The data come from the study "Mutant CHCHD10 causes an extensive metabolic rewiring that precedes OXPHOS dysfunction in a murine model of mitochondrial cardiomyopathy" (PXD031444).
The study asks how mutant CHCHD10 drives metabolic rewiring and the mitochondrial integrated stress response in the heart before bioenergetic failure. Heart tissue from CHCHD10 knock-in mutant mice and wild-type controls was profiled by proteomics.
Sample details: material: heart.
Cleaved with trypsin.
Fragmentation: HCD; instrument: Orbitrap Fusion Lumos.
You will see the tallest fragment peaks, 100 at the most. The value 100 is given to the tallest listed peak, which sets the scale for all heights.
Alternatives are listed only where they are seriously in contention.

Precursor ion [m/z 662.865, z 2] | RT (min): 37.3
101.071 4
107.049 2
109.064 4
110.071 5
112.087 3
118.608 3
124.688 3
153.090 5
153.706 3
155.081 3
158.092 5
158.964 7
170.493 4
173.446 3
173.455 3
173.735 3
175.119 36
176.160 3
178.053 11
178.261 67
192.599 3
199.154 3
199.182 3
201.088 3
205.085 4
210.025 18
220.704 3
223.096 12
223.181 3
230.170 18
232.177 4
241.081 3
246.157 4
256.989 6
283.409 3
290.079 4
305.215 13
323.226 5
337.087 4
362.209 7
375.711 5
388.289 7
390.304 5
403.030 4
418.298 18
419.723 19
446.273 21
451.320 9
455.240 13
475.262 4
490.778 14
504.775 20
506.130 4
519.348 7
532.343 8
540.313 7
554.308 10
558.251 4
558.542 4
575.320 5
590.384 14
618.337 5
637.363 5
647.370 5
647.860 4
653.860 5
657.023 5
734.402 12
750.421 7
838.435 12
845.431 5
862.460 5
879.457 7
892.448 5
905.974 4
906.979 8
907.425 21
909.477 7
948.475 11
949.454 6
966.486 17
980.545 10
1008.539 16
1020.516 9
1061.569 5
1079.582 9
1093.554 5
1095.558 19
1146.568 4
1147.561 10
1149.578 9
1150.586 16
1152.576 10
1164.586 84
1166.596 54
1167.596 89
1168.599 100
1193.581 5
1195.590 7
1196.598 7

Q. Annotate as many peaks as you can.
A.
175.119 y(1)
246.157 y(2)
446.273 y(4)
575.320 y(5)
907.425 y(8)
418.298 b(1)
519.348 b(2)
590.384 b(3)
750.421 b(4)
879.457 b(5)
966.486 b(6)
1079.582 b(7)
158.092 y(1)-NH3
948.475 b(6)-H2O
1061.569 b(7)-H2O
390.304 a(1)
653.860 prec-H2O^2+
112.087 immonium R-NH3
305.215 tag ion

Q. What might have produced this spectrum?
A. (+304.21)-LTAC(+57.02)ESLAR
Estimated probability: 99%

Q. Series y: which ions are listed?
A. y1, y2, y4, y5 and y8.